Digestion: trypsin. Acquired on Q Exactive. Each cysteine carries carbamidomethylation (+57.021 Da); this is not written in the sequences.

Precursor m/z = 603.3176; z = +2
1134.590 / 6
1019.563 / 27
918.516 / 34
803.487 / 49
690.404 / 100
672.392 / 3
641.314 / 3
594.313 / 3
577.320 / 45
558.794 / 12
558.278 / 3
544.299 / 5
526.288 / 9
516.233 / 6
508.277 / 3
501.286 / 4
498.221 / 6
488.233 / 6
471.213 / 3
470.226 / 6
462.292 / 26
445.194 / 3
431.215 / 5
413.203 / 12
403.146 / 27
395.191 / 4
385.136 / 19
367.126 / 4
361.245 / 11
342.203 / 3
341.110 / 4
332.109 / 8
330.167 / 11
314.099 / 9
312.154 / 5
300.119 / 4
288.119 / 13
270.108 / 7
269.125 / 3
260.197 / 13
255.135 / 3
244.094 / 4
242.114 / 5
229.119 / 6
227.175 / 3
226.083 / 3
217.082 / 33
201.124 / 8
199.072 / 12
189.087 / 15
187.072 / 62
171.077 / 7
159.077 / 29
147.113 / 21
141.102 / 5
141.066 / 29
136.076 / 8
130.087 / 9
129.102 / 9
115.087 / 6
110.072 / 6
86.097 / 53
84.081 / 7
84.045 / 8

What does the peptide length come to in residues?
11 amino acid residues.

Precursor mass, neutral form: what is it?
Applying (m/z − 1.00728) × 2 yields 1204.621 Da.

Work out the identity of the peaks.
147.11 y1 +K | 260.20 y2 +I | 361.25 y3 +T | 462.29 y4 +T | 577.32 y5 +D | 690.40 y6 +L | 803.49 y7 +I | 918.52 y8 +D | 1019.56 y9 +T | 1134.59 y10 +D | 187.07 b2 +AD | 288.12 b3 +T | 403.15 b4 +D | 516.23 b5 +I | 129.10 y1-H2O | 130.09 y1-NH3 | 672.39 y6-H2O | 558.79 y10-H2O(2+) | 270.11 b3-H2O | 385.14 b4-H2O | 498.22 b5-H2O | 159.08 a2 | 488.23 a5 | 594.31 parent-H2O(2+) | 189.09 int(DT-CO) | 199.07 int(DT-H2O) | 201.12 int(DI-CO) | 217.08 int(DT) | 227.18 int(IL) | 229.12 int(DI) | 312.15 int(TDI-H2O) | 314.10 int(DTD-H2O) | 330.17 int(TDI) | 332.11 int(DTD) | 342.20 int(DIL) | 431.22 int(LDTT) | 445.19 int(DTDI) | 84.08 immonium K-NH3 | 86.10 immonium L/I

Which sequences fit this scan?
* ADTDILDTTIK - 0.99

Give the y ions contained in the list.
y1, y2, y3, y4, y5, y6, y7, y8, y9 and y10.

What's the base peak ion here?
The identity of the m/z 690.404 peak is y6: the last 6 residues (LDTTIK), charge 1+.

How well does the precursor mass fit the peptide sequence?
The computed m/z is 603.3166; the error is therefore +1.6 ppm.

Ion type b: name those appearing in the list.
b2, b3, b4 and b5.